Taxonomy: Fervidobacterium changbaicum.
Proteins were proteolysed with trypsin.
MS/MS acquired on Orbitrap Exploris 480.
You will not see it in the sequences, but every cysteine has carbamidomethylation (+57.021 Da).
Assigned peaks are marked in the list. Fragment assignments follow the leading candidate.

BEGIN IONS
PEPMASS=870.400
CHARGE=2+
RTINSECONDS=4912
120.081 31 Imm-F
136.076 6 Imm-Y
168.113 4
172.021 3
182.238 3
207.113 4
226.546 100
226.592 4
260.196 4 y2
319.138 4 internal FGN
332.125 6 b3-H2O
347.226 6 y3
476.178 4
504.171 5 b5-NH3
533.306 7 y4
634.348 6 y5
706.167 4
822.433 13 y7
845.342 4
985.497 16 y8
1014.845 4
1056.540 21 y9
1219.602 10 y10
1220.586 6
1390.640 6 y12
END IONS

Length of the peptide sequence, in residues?
Its length is 15 residues.

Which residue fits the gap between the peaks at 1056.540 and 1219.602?
Measured gap 163.062 versus residue mass 163.063: a match to tyrosine (Y).

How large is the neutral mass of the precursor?
From (m/z − 1.00728) × 2 we get 1738.785 Da.

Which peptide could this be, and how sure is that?
DSFGNYAYSTTWSLK (confidence 99%)

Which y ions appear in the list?
y2, y3, y4, y5, y7, y8, y9, y10 and y12.

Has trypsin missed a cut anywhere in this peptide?
None present.